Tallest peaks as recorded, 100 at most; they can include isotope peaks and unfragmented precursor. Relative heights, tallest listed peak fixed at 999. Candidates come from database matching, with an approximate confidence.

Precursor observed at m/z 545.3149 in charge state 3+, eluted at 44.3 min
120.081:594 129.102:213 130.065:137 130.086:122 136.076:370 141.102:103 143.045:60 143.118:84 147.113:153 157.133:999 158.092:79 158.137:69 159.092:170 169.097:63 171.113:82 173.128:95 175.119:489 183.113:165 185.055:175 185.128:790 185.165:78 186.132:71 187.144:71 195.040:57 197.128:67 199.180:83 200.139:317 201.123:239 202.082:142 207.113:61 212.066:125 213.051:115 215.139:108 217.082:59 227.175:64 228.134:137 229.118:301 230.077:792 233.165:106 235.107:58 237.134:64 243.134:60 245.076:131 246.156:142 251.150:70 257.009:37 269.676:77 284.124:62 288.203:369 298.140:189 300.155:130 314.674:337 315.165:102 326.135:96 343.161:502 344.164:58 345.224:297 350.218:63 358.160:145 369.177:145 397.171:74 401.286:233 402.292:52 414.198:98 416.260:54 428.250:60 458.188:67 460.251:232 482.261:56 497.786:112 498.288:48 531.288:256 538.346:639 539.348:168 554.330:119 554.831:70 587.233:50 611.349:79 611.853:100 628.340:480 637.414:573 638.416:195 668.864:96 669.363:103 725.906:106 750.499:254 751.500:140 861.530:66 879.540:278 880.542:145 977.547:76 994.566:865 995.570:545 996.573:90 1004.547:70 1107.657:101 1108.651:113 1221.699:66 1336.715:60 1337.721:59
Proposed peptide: IALDNIDEIVHIIR 99%
Calculated mass: 1632.9199 Da
Error: +1.8 ppm
Precursor neutral mass: 1632.923 Da
Residues whose order the peaks leave open: I1-A2
Assigned peaks:
mz,ion
175.119,y_1
288.203,y_2
401.286,y_3
538.346,y_4
269.676,y_4^2
637.414,y_5
750.499,y_6
879.540,y_7
994.566,y_8
497.786,y_8^2
1107.657,y_9
554.330,y_9^2
1221.699,y_10
611.349,y_10^2
1336.715,y_11
668.864,y_11^2
185.128,b_2
158.092,y_1-NH3
861.530,y_7-H2O
977.547,y_8-NH3
157.133,a_2
300.155,internal ALD
343.161,internal LDN
350.218,internal IVH
358.160,internal IDE
414.198,internal ALDN
458.188,internal DNID
158.137,a_2 iso1
186.132,b_2 iso1
344.164,internal LDN iso1
402.292,y_3 iso1
498.288,y_8^2 iso1
539.348,y_4 iso1
554.831,y_9^2 iso1
611.853,y_10^2 iso1
638.416,y_5 iso1
669.363,y_11^2 iso1
751.500,y_6 iso1
880.542,y_7 iso1
995.570,y_8 iso1
996.573,y_8 iso2
1337.721,y_11 iso1

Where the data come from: Digest: trypsin. Precursors were fragmented using HCD; instrument: Q Exactive.